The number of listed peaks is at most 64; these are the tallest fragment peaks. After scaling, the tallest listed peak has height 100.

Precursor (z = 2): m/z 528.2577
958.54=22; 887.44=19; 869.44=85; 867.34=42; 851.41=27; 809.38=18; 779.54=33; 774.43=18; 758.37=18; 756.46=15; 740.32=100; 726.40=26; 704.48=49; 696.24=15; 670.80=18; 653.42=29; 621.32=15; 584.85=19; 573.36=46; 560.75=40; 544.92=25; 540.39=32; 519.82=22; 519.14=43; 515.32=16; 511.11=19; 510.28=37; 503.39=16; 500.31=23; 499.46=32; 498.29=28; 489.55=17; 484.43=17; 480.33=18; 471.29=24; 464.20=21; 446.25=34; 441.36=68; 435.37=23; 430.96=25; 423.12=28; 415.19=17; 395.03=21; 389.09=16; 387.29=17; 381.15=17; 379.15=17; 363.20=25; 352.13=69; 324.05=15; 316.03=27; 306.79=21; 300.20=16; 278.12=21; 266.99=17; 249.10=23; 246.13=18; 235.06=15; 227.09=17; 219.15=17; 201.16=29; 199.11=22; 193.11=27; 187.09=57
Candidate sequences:
* DAESLVYMK	confident
Modified residues: none
Theoretical neutral mass: 1054.5005 Da
Precursor mass error: +0.3 ppm
Bonds covered: 6 of 8
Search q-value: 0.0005
From protein: Protein arginine methyltransferase NDUFAF7, mitochondrial (Ndufaf7, Q9CWG8)
Protein positions: 174-182
Fragment assignments:
* 187.09 = b2
* 278.12 = y2
* 316.03 = b3
* 423.12 = y3-H2O
* 435.37 = y7²⁺
* 441.36 = y3
* 498.29 = b5-H2O
* 519.14 = precursor-H2O²⁺
* 540.39 = y4
* 653.42 = y5
* 740.32 = y6
* 851.41 = y7-H2O
* 869.44 = y7

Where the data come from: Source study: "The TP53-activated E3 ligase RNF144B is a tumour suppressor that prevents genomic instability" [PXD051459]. The sample is from Mus musculus. Sample conditions: material: oncogene-expressing (E1A, HRas G12V) mouse embryonic fibroblasts; genotype: control shRNA (Renilla); medium: DMEM with 10% FBS. Digestion enzyme: trypsin. Which instrument and fragmentation? Orbitrap Eclipse and HCD. Expect fragment mass errors of up to 0.5 m/z.